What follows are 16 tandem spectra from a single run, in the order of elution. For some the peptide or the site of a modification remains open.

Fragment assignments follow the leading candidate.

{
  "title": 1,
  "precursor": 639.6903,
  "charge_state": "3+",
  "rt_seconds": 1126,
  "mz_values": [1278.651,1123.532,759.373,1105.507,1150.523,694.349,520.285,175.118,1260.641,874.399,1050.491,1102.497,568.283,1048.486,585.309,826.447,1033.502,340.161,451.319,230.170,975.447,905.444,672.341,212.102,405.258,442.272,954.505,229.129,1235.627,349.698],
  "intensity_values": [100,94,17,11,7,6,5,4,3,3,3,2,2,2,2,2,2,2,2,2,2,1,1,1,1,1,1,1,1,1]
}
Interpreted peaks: 451.319 y1, 442.272 b1, 349.698 b3^2+, 826.447 b4, 954.505 b5
Likeliest peptide: (tmtpro)-HQQQQQQQQK(tmtpro)
Match probability: 80%
Precursor neutral mass: 1916.049 Da

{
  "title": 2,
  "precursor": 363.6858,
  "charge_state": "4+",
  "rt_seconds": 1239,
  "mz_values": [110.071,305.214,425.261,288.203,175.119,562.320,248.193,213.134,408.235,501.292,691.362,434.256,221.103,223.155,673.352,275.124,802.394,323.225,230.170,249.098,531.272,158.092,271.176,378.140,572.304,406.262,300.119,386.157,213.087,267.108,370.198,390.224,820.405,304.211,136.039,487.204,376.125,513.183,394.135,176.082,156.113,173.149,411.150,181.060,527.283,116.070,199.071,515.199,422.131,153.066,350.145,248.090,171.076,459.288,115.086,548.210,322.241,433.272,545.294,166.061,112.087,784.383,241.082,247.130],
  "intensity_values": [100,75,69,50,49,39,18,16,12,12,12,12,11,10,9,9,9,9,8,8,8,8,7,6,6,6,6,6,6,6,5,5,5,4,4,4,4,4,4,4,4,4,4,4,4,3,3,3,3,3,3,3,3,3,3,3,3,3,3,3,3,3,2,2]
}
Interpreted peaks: 175.119 y1, 288.203 y2, 425.261 y3, 213.134 y3^2+, 562.320 y4, 691.362 y5, 820.405 y6, 434.256 b1, 531.272 b2, 158.092 y1-NH3, 271.176 y2-NH3, 408.235 y3-NH3, 545.294 y4-NH3, 673.352 y5-H2O, 802.394 y6-H2O, 406.262 a1, 171.076 D(-h2o)T-CO internal, 181.060 D(-h2o)T-H2O internal, 199.071 D(-h2o)T internal, 247.130 HH-CO internal, 249.098 EH-H2O internal, 267.108 EH internal, 275.124 HH internal, 110.071 Imm-H, 112.087 Imm-R-NH3, 305.214 whole tag
Likeliest peptide: (tmtpro)-ED(-h2o)TEEHHLR
Match probability: 65%
Lower-ranked matches: (tmtpro)-EDT(-h2o)EEHHLR - 20%
The fragments leave the site open.
Precursor neutral mass: 1450.714 Da

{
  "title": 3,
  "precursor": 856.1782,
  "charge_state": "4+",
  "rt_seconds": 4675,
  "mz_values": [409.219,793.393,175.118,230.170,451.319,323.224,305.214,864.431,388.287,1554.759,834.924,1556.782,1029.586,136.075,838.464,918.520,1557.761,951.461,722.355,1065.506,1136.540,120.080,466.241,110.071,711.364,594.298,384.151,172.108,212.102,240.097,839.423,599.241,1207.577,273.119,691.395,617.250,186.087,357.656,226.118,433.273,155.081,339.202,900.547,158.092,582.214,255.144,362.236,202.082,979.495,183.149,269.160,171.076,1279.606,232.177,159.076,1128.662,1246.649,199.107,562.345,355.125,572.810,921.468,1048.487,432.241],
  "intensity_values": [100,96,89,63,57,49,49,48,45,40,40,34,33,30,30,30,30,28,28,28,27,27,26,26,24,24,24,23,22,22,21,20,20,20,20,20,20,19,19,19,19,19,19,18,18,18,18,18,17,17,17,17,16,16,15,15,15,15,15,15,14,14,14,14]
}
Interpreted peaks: 175.118 y1, 466.241 y3, 594.298 y4, 722.355 y5, 793.393 y6, 864.431 y7, 951.461 y8, 1065.506 y9, 1136.540 y10, 1207.577 y11, 273.119 b3, 617.250 b6, 158.092 y1-NH3, 1048.487 y9-NH3, 384.151 b4-NH3, 599.241 b6-H2O, 339.202 PLQ internal, 691.395 K(tmtpro)EE internal, 900.547 PLQK(tmtpro)E internal, 1029.586 PLQK(tmtpro)EE internal, 136.075 Imm-Y, 305.214 whole tag
Likeliest peptide: QSGQTDPLQK(tmtpro)EEVQAGVDAANSAAQQYQR
Match probability: 90%
Bond coverage: 12 of 28 | Precursor neutral mass: 3420.684 Da | Order taken from the database: Q1-G3, Q4-D6, P7-D18, Y27-Q28

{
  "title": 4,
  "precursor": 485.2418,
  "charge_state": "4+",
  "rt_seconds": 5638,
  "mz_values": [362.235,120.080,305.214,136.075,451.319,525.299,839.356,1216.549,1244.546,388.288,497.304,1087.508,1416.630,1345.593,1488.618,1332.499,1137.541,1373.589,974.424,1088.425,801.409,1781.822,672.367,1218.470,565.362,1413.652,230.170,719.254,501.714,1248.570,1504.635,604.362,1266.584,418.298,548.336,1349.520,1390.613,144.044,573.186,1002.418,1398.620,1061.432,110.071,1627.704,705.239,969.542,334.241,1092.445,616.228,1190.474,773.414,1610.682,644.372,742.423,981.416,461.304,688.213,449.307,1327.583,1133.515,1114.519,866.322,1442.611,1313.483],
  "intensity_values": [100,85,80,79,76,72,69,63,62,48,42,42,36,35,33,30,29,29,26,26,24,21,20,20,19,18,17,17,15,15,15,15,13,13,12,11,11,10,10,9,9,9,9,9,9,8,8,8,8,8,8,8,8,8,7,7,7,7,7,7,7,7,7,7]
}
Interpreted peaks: 451.319 y1, 565.362 y2, 1266.584 y7, 1413.652 y8, 362.235 b1, 525.299 b2, 672.367 b3, 839.356 b4, 1002.418 b5, 1244.546 b7, 1373.589 b8, 548.336 y2-NH3, 1248.570 y7-H2O, 334.241 a1, 497.304 a2, 644.372 a3, 974.424 a5, 1216.549 a7, 1345.593 a8, 573.186 E(ca)YIE internal, 120.080 Imm-F, 136.075 Imm-Y, 305.214 whole tag
Likeliest peptide: (tmtpro)-GYFEYIEENK(tmtpro) plus a calcium ion in place of two protons (+37.947 Da), site not determined
Match probability: 90%
Precursor neutral mass: 1936.938 Da

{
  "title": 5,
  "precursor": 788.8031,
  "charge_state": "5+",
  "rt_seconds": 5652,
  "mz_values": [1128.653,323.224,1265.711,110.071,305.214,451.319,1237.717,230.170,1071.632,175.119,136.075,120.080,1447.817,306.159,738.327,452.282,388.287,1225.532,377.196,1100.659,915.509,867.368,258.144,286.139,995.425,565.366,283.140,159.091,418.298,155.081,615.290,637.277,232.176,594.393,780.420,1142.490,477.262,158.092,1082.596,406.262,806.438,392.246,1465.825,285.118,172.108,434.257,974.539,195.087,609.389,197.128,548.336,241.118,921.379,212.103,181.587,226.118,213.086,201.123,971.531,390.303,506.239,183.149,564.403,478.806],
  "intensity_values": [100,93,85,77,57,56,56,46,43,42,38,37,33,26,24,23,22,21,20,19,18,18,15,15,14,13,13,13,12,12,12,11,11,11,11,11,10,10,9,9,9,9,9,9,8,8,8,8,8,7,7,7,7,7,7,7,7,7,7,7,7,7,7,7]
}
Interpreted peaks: 175.119 y1, 306.159 y2, 377.196 y3, 506.239 y4, 637.277 y5, 738.327 y6, 867.368 y7, 995.425 y8, 1142.490 y9, 158.092 y1-NH3, 434.257 b4-NH3^2+, 283.140 PGQ internal, 110.071 Imm-H, 120.080 Imm-F, 136.075 Imm-Y, 305.214 whole tag
Likeliest peptide: (tmtpro)-YRFLSNGHVTIPGQQDK(tmtpro)DMFQETMEAMR via the M+2 peak
Match probability: 75%
Lower-ranked matches: (tmtpro)-YRFLSN(deam)GHVTIPGQQDK(tmtpro)DMFQETMEAMR via the M+1 peak - 15%
A deamidated peptide is hard to tell from a heavier isotope of the unmodified one.
Precursor neutral mass: 3938.979 Da (M+2 peak)

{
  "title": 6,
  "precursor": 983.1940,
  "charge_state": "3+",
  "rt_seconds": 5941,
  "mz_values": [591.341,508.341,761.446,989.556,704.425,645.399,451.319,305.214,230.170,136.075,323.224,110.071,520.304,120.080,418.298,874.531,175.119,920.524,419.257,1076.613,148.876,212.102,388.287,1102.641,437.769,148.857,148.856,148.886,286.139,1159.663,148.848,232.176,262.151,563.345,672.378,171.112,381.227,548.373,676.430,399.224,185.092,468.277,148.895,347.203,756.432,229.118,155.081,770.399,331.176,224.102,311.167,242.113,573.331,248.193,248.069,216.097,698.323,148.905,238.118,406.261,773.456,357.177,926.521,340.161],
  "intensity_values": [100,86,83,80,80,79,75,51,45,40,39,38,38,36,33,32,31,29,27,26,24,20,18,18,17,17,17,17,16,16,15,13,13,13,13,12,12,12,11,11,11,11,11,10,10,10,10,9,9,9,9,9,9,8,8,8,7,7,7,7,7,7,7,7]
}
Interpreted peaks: 451.319 y1, 508.341 y2, 645.399 y3, 773.456 y4, 920.524 y5, 1076.613 y7, 419.257 b1, 520.304 b2, 591.341 b3, 704.425 b4, 761.446 b5, 874.531 b6, 989.556 b7, 1102.641 b8, 1159.663 b9, 756.432 y4-NH3, 573.331 b3-H2O, 563.345 a3, 676.430 a4, 171.112 IG internal, 229.118 ID internal, 248.069 SC(cam) internal, 286.139 GID internal, 399.224 IGID internal, 110.071 Imm-H, 120.080 Imm-F, 136.075 Imm-Y, 305.214 whole tag
Likeliest peptide: (tmtpro)-NTAIGIDLGTTYSC(cam)VGVFQHGK(tmtpro) via the M+1 peak
Match probability: 99%
Bond coverage: 15 of 21 | Precursor neutral mass: 2946.560 Da (M+1 peak) | Order taken from the database: T10-V15, G16-V17

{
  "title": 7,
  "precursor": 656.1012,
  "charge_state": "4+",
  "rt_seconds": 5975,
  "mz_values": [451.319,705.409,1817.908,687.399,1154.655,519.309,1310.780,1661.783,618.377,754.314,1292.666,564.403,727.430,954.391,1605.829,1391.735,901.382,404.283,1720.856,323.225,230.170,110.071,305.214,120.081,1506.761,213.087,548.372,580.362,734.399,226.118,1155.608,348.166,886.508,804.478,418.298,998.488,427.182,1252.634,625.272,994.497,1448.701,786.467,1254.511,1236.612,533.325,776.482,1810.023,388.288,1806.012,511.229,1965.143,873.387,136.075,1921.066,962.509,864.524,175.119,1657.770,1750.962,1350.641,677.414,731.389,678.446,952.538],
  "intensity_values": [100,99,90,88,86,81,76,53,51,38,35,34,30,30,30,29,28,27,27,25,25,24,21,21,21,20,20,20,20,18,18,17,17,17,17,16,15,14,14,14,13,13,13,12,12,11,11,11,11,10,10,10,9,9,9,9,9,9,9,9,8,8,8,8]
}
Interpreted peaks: 451.319 y1, 564.403 y2, 678.446 y3, 864.524 y4, 1155.608 y7, 1292.666 y8, 1391.735 y9, 1506.761 y10, 1605.829 y11, 1720.856 y12, 1817.908 y13, 404.283 b1, 519.309 b2, 618.377 b3, 705.409 b4, 804.478 b5, 687.399 b4-H2O, 786.467 b5-H2O, 677.414 a4, 776.482 a5, 213.087 PD internal, 427.182 PDVD internal, 110.071 Imm-H, 305.214 whole tag
Likeliest peptide: (tmtpro)-VDVSVPDVDVHGPDWNLK(tmtpro) with a sodium ion in place of a proton (+21.982 Da); the site is not settled
Match probability: 90%
Precursor neutral mass: 2620.376 Da

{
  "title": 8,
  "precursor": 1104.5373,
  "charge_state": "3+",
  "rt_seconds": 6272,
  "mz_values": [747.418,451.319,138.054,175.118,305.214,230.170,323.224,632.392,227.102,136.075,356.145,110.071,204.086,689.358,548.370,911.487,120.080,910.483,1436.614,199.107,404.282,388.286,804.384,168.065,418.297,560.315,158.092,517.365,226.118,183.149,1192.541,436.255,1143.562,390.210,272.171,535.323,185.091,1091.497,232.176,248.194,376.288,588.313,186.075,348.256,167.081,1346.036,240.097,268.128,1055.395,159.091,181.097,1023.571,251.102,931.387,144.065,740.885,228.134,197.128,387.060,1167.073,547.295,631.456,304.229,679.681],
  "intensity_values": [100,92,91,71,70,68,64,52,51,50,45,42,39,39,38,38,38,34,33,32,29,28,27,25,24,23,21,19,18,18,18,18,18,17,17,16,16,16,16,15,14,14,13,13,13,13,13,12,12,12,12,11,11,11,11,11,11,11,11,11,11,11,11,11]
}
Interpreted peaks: 175.118 y1, 390.210 y3, 560.315 y5, 689.358 y6, 804.384 y7, 1091.497 y10, 1192.541 y11, 1436.614 y13, 404.282 b1, 517.365 b2, 632.392 b3, 747.418 b4, 910.483 b5, 1023.571 b6, 158.092 y1-NH3, 376.288 a1, 356.145 PEE internal, 136.075 Imm-Y, 305.214 whole tag, 911.487 b5 isotope
Likeliest peptide: (tmtpro)-VLDN(deam)YLTSPLPEEVDETSAEDEGISQR
Match probability: 99%
Bond coverage: 14 of 26 | Precursor neutral mass: 3310.590 Da | Order taken from the database: T7-V14, D15-E16, S18-E20, G23-I24, S25-Q26

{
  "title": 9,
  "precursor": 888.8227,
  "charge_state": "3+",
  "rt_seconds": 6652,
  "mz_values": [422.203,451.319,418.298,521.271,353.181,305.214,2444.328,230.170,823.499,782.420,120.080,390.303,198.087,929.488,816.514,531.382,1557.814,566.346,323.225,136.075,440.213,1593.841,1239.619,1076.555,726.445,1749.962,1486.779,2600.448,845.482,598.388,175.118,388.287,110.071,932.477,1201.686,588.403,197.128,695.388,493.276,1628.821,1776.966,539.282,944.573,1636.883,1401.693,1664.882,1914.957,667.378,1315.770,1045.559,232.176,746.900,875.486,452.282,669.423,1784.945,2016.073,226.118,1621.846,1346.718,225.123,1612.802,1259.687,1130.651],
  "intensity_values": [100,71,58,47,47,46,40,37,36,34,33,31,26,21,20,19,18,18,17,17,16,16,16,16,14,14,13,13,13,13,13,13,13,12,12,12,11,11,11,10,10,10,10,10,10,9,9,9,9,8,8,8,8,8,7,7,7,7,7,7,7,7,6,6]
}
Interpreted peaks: 451.319 y1, 598.388 y2, 669.423 y3, 726.445 y4, 823.499 y5, 1259.687 y9, 1346.718 y10, 418.298 b1, 531.382 b2, 588.403 b3, 816.514 b5, 944.573 b6, 1486.779 y12-CH4SO, 1557.814 y13-CH4SO, 1784.945 y15-CH4SO, 1593.841 b13-CH4SO, 1664.882 b14-CH4SO, 390.303 a1, 226.118 PGA internal, 120.080 Imm-F, 305.214 whole tag
Likeliest peptide: (tmtpro)-IIGLDQVAGM(ox)SETALPGAFK(tmtpro), carrying a sodium ion in place of a proton (+21.982 Da) at an undetermined site
Match probability: 90%
Precursor neutral mass: 2663.446 Da

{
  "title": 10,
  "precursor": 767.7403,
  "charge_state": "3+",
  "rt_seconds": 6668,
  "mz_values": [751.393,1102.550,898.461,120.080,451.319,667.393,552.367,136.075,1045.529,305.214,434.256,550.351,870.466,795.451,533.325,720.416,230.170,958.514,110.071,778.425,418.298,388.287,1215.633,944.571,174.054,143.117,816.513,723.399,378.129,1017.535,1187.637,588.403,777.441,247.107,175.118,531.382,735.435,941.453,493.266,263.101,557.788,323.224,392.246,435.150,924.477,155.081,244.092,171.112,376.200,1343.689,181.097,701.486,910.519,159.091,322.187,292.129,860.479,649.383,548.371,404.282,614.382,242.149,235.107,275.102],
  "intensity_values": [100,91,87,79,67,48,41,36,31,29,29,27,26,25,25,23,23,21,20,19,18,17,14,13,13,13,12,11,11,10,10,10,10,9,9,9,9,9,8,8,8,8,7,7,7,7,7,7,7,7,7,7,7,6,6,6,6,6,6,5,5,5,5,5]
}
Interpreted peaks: 451.319 y1, 552.367 y2, 667.393 y3, 795.451 y4, 958.514 y5, 434.256 b1, 533.325 b2, 751.393 b3, 898.461 b4, 1045.529 b5, 1102.550 b6, 1215.633 b7, 1343.689 b8, 649.383 y3-H2O, 777.441 y4-H2O, 778.425 y4-NH3, 723.399 a3, 870.466 a4, 1017.535 a5, 1187.637 a7, 143.117 GL-CO internal, 171.112 GL internal, 242.149 LQ internal, 244.092 QD internal, 292.129 QY internal, 120.080 Imm-F, 136.075 Imm-Y, 159.091 Imm-W, 305.214 whole tag
Likeliest peptide: (tmtpro)-EVW(diox)FFGLQYQDTK(tmtpro)
Match probability: 90%
Bond coverage: 12 of 12 | Precursor neutral mass: 2300.199 Da | Order taken from the database: none

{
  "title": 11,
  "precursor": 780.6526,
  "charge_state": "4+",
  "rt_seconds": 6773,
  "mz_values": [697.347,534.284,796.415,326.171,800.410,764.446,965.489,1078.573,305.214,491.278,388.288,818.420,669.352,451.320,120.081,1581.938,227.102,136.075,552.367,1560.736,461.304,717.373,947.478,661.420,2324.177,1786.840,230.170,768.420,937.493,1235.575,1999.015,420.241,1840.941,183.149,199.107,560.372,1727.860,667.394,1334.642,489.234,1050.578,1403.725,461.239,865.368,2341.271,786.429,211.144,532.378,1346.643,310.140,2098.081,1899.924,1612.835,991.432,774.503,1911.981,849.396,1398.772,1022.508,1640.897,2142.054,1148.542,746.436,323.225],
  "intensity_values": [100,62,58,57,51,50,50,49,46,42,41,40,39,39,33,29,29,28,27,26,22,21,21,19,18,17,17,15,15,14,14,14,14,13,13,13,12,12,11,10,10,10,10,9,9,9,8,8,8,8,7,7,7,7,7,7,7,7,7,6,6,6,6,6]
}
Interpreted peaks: nothing assigned
Likeliest peptide: not identified
Precursor neutral mass: 3118.581 Da

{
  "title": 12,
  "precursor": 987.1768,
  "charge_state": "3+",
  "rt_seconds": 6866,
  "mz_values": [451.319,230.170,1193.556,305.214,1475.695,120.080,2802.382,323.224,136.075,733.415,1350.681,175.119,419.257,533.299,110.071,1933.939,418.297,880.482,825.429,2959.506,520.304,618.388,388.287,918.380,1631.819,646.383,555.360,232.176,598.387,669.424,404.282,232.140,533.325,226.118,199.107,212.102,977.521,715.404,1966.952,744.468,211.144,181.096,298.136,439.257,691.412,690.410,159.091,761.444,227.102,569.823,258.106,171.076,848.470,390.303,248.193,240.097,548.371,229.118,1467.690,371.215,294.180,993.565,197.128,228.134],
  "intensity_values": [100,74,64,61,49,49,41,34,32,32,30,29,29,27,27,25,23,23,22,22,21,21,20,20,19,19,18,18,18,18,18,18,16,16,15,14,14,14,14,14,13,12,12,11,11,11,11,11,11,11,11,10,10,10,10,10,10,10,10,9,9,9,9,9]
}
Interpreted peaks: 451.319 y1, 598.387 y2, 669.424 y3, 1350.681 y9, 1966.952 y15, 419.257 b1, 533.299 b2, 646.383 b3, 733.415 b4, 880.482 b5, 993.565 b6, 1631.819 y12-H2O, 715.404 b4-H2O, 618.388 a3, 2959.506 parent, 120.080 Imm-F, 305.214 whole tag
Likeliest peptide: (tmtpro)-NNLSFIETSALDSTNVEEAFK(tmtpro) plus a sodium ion in place of a proton (+21.982 Da), site not determined
Match probability: 90%
Precursor neutral mass: 2958.509 Da

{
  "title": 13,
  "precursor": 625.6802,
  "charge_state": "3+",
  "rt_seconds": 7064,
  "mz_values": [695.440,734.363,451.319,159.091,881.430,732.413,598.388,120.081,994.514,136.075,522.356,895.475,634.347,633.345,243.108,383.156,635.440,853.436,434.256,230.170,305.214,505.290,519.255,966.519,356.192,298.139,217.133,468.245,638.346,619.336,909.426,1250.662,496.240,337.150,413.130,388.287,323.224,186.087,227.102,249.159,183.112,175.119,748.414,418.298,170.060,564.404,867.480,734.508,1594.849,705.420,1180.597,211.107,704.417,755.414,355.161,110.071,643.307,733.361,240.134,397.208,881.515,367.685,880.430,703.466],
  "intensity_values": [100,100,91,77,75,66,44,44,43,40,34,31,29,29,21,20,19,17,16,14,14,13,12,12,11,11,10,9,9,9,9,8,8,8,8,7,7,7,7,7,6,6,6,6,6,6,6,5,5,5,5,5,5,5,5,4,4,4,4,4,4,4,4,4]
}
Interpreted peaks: 451.319 y1, 598.388 y2, 695.440 y3, 881.515 y4, 434.256 b1, 505.290 b2, 619.336 b3, 734.363 b4, 881.430 b5, 994.514 b6, 1180.597 b7, 853.436 a5, 966.519 a6, 186.087 AN internal, 120.081 Imm-F, 159.091 Imm-W, 305.214 whole tag
Likeliest peptide: (tmtpro)-EANN(deam)FLWPFK(tmtpro)
Match probability: 98%
Bond coverage: 9 of 9 | Precursor neutral mass: 1874.019 Da | Order taken from the database: none

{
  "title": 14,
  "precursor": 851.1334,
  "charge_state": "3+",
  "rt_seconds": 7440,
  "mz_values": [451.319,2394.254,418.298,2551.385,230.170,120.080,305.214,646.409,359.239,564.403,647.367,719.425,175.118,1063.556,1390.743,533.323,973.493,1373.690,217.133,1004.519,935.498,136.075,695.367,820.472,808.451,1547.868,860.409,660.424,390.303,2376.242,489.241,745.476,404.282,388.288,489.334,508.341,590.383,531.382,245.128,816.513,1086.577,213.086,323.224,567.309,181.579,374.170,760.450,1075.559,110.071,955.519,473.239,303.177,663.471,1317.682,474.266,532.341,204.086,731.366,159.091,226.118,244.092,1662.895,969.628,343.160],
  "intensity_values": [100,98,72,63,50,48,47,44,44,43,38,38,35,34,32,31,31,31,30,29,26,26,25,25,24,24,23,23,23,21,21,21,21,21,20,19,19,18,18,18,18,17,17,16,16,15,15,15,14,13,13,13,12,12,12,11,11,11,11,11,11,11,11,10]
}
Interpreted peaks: 175.118 y1, 359.239 y3, 474.266 y4, 1547.868 y11, 1662.895 y12, 418.298 b1, 532.341 b2, 647.367 b3, 760.450 b4, 1004.519 b6, 1075.559 b7, 1317.682 b9, 390.303 a1, 2551.385 parent, 343.160 NDL internal, 305.214 whole tag
Likeliest peptide: (tmtpro)-LNDLEDALQ(deam)QAK(tmtpro)EDLAR
Match probability: 90%
Lower-ranked matches: (tmtpro)-LNDLEDALQQ(deam)AK(tmtpro)EDLAR - 10%
The fragments leave the site open.
Bond coverage: 11 of 16 | Precursor neutral mass: 2550.378 Da | Order taken from the database: L8-Q9, Q10-E13, L15-A16

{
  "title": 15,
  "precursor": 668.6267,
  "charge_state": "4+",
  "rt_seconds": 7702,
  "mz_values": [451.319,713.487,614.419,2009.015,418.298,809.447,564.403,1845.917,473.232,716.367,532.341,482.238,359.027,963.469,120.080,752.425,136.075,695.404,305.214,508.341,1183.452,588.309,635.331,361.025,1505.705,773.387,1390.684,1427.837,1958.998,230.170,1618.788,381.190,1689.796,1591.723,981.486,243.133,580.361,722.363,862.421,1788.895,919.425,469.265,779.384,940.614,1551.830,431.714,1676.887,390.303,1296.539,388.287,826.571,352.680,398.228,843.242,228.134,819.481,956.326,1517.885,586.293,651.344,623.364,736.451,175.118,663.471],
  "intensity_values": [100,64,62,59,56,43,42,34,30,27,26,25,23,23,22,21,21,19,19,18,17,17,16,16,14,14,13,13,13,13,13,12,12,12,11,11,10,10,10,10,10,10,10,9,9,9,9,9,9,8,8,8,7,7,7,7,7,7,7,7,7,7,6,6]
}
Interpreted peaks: 451.319 y1, 564.403 y2, 663.471 y3, 1505.705 y10, 1618.788 y11, 1788.895 y13, 1845.917 y14, 1958.998 y15, 418.298 b1, 614.419 b3, 713.487 b4, 826.571 b5, 940.614 b7, 1517.885 b12, 2009.015 b16, 390.303 a1, 228.134 IGG internal, 305.214 whole tag
Likeliest peptide: (tmtpro)-LPVVIGGLLDVDC(cam)SEDVIK(tmtpro) plus a sodium ion in place of a proton (+21.982 Da), site not determined
Match probability: 90%
Precursor neutral mass: 2670.478 Da

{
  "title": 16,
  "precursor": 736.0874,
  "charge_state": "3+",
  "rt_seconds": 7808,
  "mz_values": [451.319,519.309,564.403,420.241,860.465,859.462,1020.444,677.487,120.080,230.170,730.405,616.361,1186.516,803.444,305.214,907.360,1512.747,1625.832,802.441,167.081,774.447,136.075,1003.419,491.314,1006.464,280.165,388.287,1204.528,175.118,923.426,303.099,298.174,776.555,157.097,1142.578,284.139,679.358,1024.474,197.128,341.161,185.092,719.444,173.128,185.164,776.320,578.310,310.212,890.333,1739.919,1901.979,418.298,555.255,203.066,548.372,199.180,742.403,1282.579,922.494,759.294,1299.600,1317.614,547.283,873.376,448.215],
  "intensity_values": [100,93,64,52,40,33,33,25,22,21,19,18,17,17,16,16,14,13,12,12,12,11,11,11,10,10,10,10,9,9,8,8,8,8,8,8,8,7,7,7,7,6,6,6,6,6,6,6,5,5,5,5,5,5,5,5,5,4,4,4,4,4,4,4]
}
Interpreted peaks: 451.319 y1, 564.403 y2, 677.487 y3, 776.555 y4, 776.320 b7, 907.360 b8, 1020.444 b9, 1204.528 b11, 1317.614 b12, 759.294 b7-NH3, 890.333 b8-NH3, 1003.419 b9-NH3, 1186.516 b11-H2O, 1299.600 b12-H2O, 1512.747 b14-NH3, 1625.832 b15-NH3, 730.405 parent-NH3^3+, 280.165 LPS-H2O internal, 298.174 LPS internal, 120.080 Imm-F, 305.214 whole tag
Likeliest peptide: FGAQNEEMLPSILVLLK(tmtpro)
Match probability: 99%
Bond coverage: 9 of 16 | Precursor neutral mass: 2205.240 Da | Order taken from the database: F1-E7, P10-S11

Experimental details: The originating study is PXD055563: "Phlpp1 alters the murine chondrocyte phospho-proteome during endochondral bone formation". Species sampled: Mus musculus. The sample: material: chondrocytes; extract: total protein (unenriched); fraction: 01. Enzyme: trypsin. Analysis was carried out on Orbitrap Fusion Lumos.